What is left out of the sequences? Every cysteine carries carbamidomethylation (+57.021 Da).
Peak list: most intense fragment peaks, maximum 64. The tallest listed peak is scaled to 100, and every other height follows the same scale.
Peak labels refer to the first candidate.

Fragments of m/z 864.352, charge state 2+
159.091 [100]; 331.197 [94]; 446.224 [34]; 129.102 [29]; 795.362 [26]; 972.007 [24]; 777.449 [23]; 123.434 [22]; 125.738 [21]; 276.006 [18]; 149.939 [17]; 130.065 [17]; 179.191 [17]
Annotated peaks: y1-H2O = 129.102; imm W = 159.091; y3 = 331.197; y4 = 446.224; y6 = 795.362
Call: WDDGSEGWYWDPSK
ID confidence: 0.60
Neutral mass: 1726.689 Da

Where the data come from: The study covers Escherichia coli and Bacillus subtilis subsp. subtilis 6051-HGW. Sample details: strain: ATCC 6051; material: cells; medium: Bacillus minimal medium with glucose; treatment: glucose-2-13C labeling; dose: 0% 13C2 glucose (natural abundance). The proteins were cleaved with trypsin. For these measurements the instrument was Q Exactive Plus and fragmentation was done by HCD.